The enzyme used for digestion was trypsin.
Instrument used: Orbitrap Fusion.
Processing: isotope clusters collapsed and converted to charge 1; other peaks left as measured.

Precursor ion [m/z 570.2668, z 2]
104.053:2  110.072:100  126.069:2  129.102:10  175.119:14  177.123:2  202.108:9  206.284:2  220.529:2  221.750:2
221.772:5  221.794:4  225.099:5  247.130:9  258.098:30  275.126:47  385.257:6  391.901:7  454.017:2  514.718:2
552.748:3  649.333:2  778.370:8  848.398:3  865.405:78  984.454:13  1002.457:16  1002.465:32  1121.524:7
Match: HHSETELMR (prob. 0.99)
Elemental formula: C46H74N16O16S
Monoisotopic mass: 1138.5189 Da
Error: +0.1 ppm
Intensity explained: 73%
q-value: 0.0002
Order taken from the database: T5-M8
Interpreted peaks: immonium M 104.053; immonium H 110.072; y1 175.119; int HS 225.099; a2 247.130; b2 275.126; y5 649.333; y6 778.370; y7 865.405; y8-H2O 984.454; y8 1002.465